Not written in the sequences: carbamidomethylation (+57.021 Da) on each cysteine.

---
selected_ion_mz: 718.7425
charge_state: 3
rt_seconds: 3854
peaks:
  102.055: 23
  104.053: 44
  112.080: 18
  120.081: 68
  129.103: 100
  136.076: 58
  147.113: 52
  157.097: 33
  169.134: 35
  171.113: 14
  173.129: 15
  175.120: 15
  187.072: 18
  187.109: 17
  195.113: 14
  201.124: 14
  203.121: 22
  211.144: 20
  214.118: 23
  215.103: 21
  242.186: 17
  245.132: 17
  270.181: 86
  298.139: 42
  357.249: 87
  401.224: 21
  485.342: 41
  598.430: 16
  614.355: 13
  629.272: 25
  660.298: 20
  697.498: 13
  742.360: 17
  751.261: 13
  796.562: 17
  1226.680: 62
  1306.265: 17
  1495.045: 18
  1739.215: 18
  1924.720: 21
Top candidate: VGLMVDSLIGEEDVVIKPLK
Assignment confidence: 98%
Elemental formula: C97H168N22O30S
Precursor mass error: +1.8 ppm
Intensity explained: 62%
Bond coverage: 10 of 19
Observed mass: 2153.206 Da
Order not fixed by the main ion series: V1-G2, V5-I9, G10-D13, P18-L19
Annotation: 102.055 (immonium E); 104.053 (immonium M); 129.103 (a2); 147.113 (y1); 157.097 (b2); 171.113 (GL internal); 173.129 (SL-CO internal); 187.072 (GE internal); 187.109 (VD-CO internal); 201.124 (SL internal); 211.144 (PL internal); 215.103 (VD internal); 242.186 (a3); 245.132 (LM internal); 270.181 (b3); 357.249 (y3); 401.224 (b4); 485.342 (y4); 598.430 (y5); 697.498 (y6); 796.562 (y7); 1226.680 (y11)

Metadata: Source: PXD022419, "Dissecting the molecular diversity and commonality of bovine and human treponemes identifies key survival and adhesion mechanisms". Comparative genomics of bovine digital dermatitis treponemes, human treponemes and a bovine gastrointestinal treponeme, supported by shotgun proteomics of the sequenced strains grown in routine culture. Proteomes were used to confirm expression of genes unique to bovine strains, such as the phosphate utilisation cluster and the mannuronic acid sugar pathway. Recorded for this sample: organism: Treponema pedis; material: cell pellet. Protein digestion was performed with trypsin. The mass spectrometer was Q Exactive.